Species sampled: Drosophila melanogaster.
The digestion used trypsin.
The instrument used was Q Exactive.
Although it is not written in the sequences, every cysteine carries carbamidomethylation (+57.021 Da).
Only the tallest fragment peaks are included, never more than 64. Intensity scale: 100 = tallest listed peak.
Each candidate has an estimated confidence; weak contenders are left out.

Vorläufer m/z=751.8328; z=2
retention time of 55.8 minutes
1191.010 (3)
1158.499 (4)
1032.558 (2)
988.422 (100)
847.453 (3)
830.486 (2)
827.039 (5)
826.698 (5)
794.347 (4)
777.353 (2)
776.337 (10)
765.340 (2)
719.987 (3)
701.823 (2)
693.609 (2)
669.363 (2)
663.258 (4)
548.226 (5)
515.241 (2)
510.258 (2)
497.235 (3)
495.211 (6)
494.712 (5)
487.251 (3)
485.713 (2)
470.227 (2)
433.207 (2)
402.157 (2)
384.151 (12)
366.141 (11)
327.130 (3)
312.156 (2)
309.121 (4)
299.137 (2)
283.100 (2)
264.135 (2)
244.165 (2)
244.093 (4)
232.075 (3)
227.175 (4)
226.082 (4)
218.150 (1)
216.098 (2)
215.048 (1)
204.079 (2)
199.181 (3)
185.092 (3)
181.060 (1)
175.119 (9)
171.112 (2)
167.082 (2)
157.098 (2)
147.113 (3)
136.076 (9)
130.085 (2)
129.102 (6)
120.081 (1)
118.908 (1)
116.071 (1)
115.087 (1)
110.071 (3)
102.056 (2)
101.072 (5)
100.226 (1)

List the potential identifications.
ENTGLPDLDDEER, secure

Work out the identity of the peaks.
y8 988.422
b4-H2O 384.151
y6 776.337
y1 175.119
y4 548.226
y8 2+ 494.712
b2-H2O 226.082
y5 663.258
b2 244.093
a5 487.251
b3-H2O 327.130
b5-H2O 497.235
internal-GL 171.112
b5 515.241
y8-H2O 2+ 485.713
b4 402.157
y3 433.207
a2 216.098
a1 102.056

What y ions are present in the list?
y1, y3, y4, y5, y6 and y8.

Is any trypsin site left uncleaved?
Missed cleavages: none.

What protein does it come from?
Malate dehydrogenase (Mdh2b, Q8T412), residues 306 to 318.

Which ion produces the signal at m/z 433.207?
m/z: 433.207 | Ion: y3 | Description: the last 3 residues (EER), charge 1+